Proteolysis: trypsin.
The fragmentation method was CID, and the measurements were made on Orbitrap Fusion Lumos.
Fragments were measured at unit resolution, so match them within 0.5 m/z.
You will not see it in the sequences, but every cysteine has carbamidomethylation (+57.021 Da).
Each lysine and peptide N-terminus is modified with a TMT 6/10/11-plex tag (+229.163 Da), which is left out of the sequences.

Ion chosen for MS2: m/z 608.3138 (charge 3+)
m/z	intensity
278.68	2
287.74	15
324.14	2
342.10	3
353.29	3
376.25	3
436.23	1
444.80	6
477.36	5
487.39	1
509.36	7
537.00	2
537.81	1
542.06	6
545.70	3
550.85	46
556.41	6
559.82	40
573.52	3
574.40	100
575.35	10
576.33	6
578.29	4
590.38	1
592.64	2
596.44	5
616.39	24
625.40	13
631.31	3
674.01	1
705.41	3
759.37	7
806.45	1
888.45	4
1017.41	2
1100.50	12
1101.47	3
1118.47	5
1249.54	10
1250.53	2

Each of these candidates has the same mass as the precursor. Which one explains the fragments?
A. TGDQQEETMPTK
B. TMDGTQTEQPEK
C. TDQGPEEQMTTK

A, which is TGDQQEETMPTK. Matched b and y ions by option: 14 for A, 1 for B and 8 for C.

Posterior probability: 99%
Annotation: 376.25 y(1)+ +K; 477.36 y(2)+ +T; 574.40 y(3)+ +P; 287.74 y(3)++; 705.41 y(4)+ +M; 353.29 y(4)++; 806.45 y(5)+ +T; 631.31 b(4)+; 759.37 b(5)+ +Q; 888.45 b(6)+ +E; 444.80 b(6)++; 1017.41 b(7)+ +E; 509.36 b(7)++; 1118.47 b(8)+ +T; 559.82 b(8)++; 1249.54 b(9)+ +M; 625.40 b(9)++; 556.41 y(3)-H2O+; 1100.50 b(8)-H2O+; 550.85 b(8)-H2O++; 616.39 b(9)-H2O++; 575.35 y(3)+ isotope; 1250.53 b(9)+ isotope